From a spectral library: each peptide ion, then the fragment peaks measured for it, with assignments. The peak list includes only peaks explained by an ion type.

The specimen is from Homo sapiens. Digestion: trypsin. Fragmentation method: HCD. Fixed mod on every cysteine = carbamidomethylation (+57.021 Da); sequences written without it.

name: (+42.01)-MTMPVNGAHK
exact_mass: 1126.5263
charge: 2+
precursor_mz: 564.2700
msms:
  110.072: 0.069  # Imm-H
  129.102: 0.030  # y1-H2O
  130.086: 0.021  # y1-NH3
  146.064: 0.058  # a1
  147.113: 0.023  # y1
  169.134: 0.075  # int(PV-CO)
  174.059: 0.092  # b1
  197.129: 0.037  # int(PV)
  205.101: 0.131  # int(TM-CO)
  215.085: 0.022  # int(TM-H2O)
  229.102: 0.034  # int(MP)
  233.096: 0.032  # int(TM)
  243.109: 0.019  # int(NGA)
  247.112: 0.019  # a2
  257.096: 0.332  # b2-H2O
  266.126: 0.010  # int(GAH)
  266.162: 0.117  # y2-H2O
  275.106: 0.518  # b2
  284.172: 0.125  # y2
  311.171: 0.037  # int(PVN)
  355.209: 0.023  # y3
  361.701: 0.158  # y7 2+
  368.193: 0.023  # int(PVNG)
  380.169: 0.037  # int(NGAH)
  388.137: 0.029  # b3-H2O
  412.231: 0.054  # y4
  427.221: 0.023  # y8 2+
  439.230: 0.044  # int(PVNGA)
  509.247: 0.042  # y5-NH3
  526.274: 0.174  # y5
  576.289: 0.170  # int(PVNGAH)
  625.343: 0.065  # y6
  722.396: 1.000  # y7
  853.434: 0.060  # y8
  954.485: 0.043  # y9
Confidence: 0.99

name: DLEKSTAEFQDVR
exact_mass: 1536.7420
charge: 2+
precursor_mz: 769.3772
msms:
  102.055: 0.080  # Imm-E
  120.081: 0.083  # Imm-F
  175.118: 0.224  # y1
  201.123: 0.483  # a2
  229.117: 0.438  # b2
  240.133: 0.402  # int(EK-H2O)
  258.143: 0.107  # int(EK)
  274.187: 0.882  # y2
  358.160: 0.116  # b3
  517.269: 0.068  # y4
  573.289: 0.087  # b5
  590.801: 0.247  # y10 2+
  646.313: 0.054  # y11-H2O 2+
  655.323: 0.099  # y11 2+
  664.340: 0.172  # y5
  711.856: 0.052  # y12 2+
  760.370: 0.111  # prec-H2O 2+
  793.383: 0.179  # y6
  864.421: 0.234  # y7
  965.465: 0.410  # y8
  1034.488: 0.065  # y9-H2O
  1052.498: 1.000  # y9
  1180.595: 0.218  # y10
  1264.575: 0.087  # b11
  1309.628: 0.066  # y11
Confidence: 0.99

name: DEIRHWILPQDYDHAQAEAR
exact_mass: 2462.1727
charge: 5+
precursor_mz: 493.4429
msms:
  101.071: 0.057  # Imm-Q
  102.055: 0.047  # Imm-E
  110.072: 0.290  # Imm-H
  136.076: 0.593  # Imm-Y
  158.092: 0.047  # y1-NH3
  159.092: 0.501  # Imm-W
  175.119: 0.141  # y1
  199.181: 1.000  # int(IL-CO)
  209.104: 0.039  # int(HA)
  226.119: 0.066  # int(PQ)
  227.175: 0.380  # int(IL)
  246.156: 0.340  # y2
  253.093: 0.105  # int(DH)
  341.145: 0.059  # int(PQD)
  375.199: 0.066  # y3
  391.699: 0.184  # y7 2+
  419.204: 0.406  # b6 2+
  446.237: 0.107  # y4
  449.213: 0.108  # y8 2+
  475.746: 0.398  # b7 2+
  514.263: 0.039  # b4
  530.744: 0.108  # y9 2+
  532.289: 0.331  # b8 2+
  557.270: 0.037  # y5-NH3
  574.297: 0.115  # y5
  588.258: 0.217  # y10 2+
  643.774: 0.121  # y11-NH3 2+
  645.333: 0.230  # y6
  651.321: 0.215  # b5
  782.392: 0.055  # y7
  837.398: 0.092  # b6
  950.483: 0.075  # b7
  1063.568: 0.079  # b8
Confidence: 0.99

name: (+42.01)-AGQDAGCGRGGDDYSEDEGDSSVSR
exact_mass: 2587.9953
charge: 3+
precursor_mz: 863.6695
msms:
  114.055: 0.138  # b1
  136.076: 0.555  # Imm-Y
  175.119: 0.138  # y1
  186.087: 0.623  # int(GQ)
  301.114: 0.690  # int(GQD)
  414.162: 0.196  # b4
  485.198: 0.204  # b5
  535.284: 1.000  # y5
  707.335: 0.913  # y7
  836.377: 0.827  # y8
  951.399: 0.660  # y9
  1044.402: 0.151  # y20-NH3 2+
  1052.911: 0.471  # y20 2+
  1080.439: 0.522  # y10
  1088.423: 0.483  # y21 2+
  1145.945: 0.773  # y22 2+
  1167.472: 0.487  # y11
  1259.469: 0.274  # b13
Confidence: 0.99